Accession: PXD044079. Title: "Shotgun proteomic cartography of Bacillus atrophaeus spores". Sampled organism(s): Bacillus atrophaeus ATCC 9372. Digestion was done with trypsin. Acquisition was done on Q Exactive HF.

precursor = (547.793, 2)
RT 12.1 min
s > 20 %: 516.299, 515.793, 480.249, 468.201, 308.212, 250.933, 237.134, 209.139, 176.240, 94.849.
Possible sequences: {"HVQHLVM[Oxidation]SK": "probable"}
Mods: oxidation on M7
Calculated mass: 1093.5702 Da
Explained intensity: 46%
Cleavages seen: 2 of 8
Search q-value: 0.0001
From protein: Spore membrane component (BATR1942_09340, A0ABM5LYI6)
Location: 148-156
Organism: Bacillus atrophaeus
Neutral mass: 1093.571 Da
Fragment assignments:
mz,ion
480.25,y4+
237.13,b2+ +HV
209.14,a2+
515.79,prec-CH4SO++